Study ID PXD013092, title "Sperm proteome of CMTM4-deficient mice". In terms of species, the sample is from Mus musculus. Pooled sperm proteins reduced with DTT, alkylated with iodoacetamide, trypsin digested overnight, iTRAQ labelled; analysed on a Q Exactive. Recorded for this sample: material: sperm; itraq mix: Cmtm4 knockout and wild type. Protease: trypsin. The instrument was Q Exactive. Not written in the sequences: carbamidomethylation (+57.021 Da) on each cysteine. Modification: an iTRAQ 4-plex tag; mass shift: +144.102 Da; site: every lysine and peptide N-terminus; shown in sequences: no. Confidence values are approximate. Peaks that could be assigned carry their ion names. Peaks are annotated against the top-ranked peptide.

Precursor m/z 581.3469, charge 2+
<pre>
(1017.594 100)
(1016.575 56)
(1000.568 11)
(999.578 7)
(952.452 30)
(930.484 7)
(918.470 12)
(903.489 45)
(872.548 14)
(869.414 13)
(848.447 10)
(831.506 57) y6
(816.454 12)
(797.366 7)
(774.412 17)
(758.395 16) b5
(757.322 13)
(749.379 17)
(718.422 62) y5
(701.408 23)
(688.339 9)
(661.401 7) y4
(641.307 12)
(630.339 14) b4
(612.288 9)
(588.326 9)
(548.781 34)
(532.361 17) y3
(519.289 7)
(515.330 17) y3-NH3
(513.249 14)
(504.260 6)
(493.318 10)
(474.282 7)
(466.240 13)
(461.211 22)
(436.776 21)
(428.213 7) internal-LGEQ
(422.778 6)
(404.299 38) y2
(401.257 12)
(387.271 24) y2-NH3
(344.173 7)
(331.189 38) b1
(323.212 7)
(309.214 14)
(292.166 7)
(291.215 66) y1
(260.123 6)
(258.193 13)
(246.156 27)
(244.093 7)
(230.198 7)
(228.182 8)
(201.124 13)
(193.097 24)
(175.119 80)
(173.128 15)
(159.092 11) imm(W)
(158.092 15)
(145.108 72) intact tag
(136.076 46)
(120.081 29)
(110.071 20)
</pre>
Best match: WLGEQLK, 0.99
Modified residues: only the fixed ones
Elemental formula: C49[13C]6H88N12[15N]2O13
Calculated monoisotopic mass: 1160.6797 Da
Bond coverage: 6 of 6
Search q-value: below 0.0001
Species: Mus musculus
Order not fixed by the main ion series: none